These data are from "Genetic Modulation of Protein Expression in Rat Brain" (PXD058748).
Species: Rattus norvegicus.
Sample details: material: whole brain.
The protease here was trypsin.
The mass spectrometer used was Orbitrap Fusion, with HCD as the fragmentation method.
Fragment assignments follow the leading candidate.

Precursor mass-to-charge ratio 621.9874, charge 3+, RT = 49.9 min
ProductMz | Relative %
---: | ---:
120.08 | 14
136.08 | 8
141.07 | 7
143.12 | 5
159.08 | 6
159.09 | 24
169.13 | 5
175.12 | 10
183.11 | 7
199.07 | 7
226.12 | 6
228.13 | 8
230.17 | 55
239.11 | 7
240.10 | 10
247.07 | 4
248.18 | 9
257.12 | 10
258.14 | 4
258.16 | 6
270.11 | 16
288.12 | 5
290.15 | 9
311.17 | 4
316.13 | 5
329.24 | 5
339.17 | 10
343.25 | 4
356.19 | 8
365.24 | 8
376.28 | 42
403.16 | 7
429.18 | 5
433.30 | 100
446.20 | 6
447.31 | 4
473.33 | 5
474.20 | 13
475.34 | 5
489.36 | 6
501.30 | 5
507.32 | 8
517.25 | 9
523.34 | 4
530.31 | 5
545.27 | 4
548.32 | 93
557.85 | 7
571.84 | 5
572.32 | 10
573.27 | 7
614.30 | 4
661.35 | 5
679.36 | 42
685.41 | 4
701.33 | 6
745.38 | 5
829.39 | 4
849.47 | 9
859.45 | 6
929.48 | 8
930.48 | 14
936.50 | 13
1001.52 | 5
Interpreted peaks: 159.09: immonium W, 175.12: y1, 230.17: whole tag, 290.15: y2, 329.24: b1, 745.38: y6, 859.45: b5
First choice: [TMT6plex]-VWTQDM[Oxidation]ILQVDDR, probability 90%
Calculated mass: 1862.9399 Da
Explained intensity: 15%
Taxon: Rattus norvegicus
Neutral mass: 1862.940 Da